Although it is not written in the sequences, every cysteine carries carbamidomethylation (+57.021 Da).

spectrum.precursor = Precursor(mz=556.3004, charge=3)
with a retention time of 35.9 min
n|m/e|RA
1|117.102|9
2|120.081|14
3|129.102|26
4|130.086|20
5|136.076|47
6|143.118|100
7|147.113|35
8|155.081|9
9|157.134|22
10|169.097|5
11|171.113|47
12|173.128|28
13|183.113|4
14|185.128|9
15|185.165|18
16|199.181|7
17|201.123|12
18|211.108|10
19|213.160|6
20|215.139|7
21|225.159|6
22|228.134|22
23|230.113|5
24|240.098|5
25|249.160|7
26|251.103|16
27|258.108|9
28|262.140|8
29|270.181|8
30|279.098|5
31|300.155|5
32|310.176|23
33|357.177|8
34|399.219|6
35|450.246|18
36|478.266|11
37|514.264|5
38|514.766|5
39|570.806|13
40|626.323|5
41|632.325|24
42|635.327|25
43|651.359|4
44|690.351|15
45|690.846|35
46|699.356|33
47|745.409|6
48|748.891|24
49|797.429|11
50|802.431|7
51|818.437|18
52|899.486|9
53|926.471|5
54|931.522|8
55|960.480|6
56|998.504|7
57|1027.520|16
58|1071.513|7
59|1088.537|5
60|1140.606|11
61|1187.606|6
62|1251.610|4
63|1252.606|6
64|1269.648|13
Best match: GLVQELTERYPAYK - almost certain
Modified residues: none
Molecular formula: C76H119N19O23
Calculated mass: 1665.8726 Da
Precursor error: +4.0 ppm
Order taken from the database: G1-L2, R9-Y10, P11-A12
Explained peaks:
- y1, 147.113
- y2, 310.176
- y4, 478.266
- y6, 797.429
- y6^2, 399.219
- y7, 926.471
- y8, 1027.520
- y8^2, 514.264
- y9, 1140.606
- y9^2, 570.806
- y10, 1269.648
- y10^2, 635.327
- y11^2, 699.356
- y12^2, 748.891
- b2, 171.113
- b3, 270.181
- y1-18, 129.102
- y1-17, 130.086
- y10-18^2, 626.323
- y11-18^2, 690.351
- y11-17^2, 690.846
- a2, 143.118
- internal-PA, 169.097
- internal-LV-28, 185.165
- internal-LV, 213.160
- internal-LT, 215.139
- internal-VQ, 228.134
- internal-QE-28, 230.113
- internal-QE-18, 240.098
- internal-QE, 258.108
- internal-VQE, 357.177
- imm(Y), 136.076
- y8^2+i, 514.766

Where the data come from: Sample details: organism: SEM1b microbial consortium (Ruminiclostridium thermocellum, Coprothermobacter proteolyticus, Methanothermobacter thermautotrophicus and others); material: cells from culture; medium: spruce cellulose medium; time: 23 h. Protein digestion was performed with trypsin. Fragmentation: HCD; instrument: Q Exactive.